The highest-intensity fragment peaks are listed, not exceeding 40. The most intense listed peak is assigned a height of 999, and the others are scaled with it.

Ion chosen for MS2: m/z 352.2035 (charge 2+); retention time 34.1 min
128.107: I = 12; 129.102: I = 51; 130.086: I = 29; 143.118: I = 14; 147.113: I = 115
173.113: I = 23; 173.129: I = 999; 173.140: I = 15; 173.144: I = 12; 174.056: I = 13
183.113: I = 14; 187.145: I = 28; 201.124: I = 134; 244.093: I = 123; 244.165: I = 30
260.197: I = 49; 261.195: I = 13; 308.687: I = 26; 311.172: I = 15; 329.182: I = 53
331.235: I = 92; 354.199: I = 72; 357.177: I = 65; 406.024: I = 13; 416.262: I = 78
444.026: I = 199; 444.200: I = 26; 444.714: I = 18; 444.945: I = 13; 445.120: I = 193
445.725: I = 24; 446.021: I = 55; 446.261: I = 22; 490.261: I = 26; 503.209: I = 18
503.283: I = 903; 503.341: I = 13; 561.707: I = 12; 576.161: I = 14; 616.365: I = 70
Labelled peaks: {"147.11": "y1 +K", "260.20": "y2 +I", "331.24": "y3 +A", "446.26": "y4 +D", "503.28": "y5 +G", "616.37": "y6 +L", "308.69": "y6^2+", "201.12": "b2 +SL", "129.10": "y1-H2O", "130.09": "y1-NH3", "183.11": "b2-H2O", "173.13": "a2", "244.09": "int. GDA", "357.18": "int. LGDA"}
Candidate: SLGDAIK - 99%
Modifications: none | Calculated monoisotopic mass: 702.3912 Da | Error: +1.8 ppm | Matched intensity: 73% | From protein: Hemoglobin subunit gamma-2 (HBG2, P69892) | Residues: 71-77

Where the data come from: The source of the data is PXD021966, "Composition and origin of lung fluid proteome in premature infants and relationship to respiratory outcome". Sample: Homo sapiens. Experimental condition: material: tracheal aspirate; clinical group: intubated premature infant with lung injury. The enzyme used for digestion was trypsin. MS instrument: Q Exactive | fragmentation: HCD.